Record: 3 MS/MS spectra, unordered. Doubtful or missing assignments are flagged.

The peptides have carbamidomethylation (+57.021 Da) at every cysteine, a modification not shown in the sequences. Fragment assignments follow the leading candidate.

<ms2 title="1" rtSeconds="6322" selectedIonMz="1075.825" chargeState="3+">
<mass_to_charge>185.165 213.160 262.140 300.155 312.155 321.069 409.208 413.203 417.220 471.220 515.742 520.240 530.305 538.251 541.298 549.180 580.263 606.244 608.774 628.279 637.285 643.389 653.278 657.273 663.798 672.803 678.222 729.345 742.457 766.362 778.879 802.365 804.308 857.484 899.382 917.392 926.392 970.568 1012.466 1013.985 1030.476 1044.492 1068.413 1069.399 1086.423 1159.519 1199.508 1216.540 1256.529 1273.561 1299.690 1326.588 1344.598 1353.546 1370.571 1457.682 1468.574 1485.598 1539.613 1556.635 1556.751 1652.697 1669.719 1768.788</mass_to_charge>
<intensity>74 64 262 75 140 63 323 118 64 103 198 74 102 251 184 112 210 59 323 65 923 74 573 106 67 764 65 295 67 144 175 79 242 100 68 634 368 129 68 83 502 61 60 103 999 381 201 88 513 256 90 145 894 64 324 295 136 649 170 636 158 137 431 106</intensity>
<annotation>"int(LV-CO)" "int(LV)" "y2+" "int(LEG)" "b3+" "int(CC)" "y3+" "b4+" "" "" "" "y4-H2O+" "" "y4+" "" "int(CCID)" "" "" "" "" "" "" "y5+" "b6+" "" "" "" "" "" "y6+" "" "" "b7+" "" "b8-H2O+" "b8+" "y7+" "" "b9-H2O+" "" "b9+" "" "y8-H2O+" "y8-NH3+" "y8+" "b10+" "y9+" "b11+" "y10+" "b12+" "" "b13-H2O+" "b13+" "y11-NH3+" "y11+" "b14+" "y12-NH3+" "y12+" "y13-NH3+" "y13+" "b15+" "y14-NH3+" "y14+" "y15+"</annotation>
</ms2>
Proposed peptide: DPVTDEM[Oxidation]ILEGGALVLADNGICCIDEFDK (more likely than not) or PDVTDEM[Oxidation]ILEGGALVLADNGICCIDEFDK (less likely)
Two adjacent residues could be the other way round.

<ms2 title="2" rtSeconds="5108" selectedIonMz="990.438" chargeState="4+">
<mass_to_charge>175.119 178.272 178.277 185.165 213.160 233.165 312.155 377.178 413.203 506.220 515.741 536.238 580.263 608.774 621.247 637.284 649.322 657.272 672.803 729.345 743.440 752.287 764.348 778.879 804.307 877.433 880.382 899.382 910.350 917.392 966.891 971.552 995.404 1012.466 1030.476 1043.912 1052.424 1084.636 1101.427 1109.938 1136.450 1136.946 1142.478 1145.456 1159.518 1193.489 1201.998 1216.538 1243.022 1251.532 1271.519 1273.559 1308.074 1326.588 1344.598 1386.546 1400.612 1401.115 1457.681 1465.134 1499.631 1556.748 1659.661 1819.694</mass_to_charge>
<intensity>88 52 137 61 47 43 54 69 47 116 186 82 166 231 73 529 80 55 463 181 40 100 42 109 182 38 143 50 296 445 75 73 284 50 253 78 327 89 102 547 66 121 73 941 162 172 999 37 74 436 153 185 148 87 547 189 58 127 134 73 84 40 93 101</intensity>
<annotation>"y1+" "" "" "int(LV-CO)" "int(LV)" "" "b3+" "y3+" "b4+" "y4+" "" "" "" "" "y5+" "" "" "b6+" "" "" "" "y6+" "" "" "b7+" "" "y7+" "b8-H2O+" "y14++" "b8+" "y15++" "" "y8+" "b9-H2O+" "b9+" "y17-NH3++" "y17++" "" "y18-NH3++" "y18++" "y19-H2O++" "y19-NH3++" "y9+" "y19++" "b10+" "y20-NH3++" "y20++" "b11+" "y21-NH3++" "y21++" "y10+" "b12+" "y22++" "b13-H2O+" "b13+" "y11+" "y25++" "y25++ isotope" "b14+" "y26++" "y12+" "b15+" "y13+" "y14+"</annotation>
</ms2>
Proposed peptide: PDVTDEM[Oxidation]ILEGGALVLADNGICCIDEFDKMDESDR (more likely than not) or DPVTDEM[Oxidation]ILEGGALVLADNGICCIDEFDKMDESDR (less likely)
Two adjacent residues could be the other way round.

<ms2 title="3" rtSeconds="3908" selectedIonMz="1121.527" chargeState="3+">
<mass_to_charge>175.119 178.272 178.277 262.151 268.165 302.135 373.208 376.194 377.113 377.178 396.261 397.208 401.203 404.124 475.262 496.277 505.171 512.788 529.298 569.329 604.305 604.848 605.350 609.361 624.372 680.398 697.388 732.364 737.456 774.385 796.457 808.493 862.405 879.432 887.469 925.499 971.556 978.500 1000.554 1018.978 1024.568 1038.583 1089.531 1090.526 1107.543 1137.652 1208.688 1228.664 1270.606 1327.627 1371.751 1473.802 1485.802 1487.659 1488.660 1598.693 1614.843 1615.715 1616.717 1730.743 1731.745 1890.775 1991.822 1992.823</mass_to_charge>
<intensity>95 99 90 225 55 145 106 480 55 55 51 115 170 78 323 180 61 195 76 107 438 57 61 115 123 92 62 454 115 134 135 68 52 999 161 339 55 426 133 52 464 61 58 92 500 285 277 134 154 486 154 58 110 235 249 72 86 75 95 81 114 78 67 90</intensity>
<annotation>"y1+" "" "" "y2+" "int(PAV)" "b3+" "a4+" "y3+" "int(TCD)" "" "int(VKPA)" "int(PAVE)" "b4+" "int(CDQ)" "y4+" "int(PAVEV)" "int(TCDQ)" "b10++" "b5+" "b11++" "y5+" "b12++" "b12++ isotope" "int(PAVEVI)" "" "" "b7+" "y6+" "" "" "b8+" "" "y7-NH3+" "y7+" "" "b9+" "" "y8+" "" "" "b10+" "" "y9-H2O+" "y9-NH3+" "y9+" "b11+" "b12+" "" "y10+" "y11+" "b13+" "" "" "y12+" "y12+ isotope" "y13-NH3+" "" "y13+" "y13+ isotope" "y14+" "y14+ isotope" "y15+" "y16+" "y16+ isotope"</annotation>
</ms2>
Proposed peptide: VSDVKPAVEVIAYTCDQCGYEVFQEVNSR (almost certain)

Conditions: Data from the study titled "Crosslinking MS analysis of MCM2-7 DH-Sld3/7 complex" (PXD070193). Taxon: Saccharomyces cerevisiae. The protein sample was treated with trypsin for digestion. The peptides were measured on Orbitrap Fusion Lumos.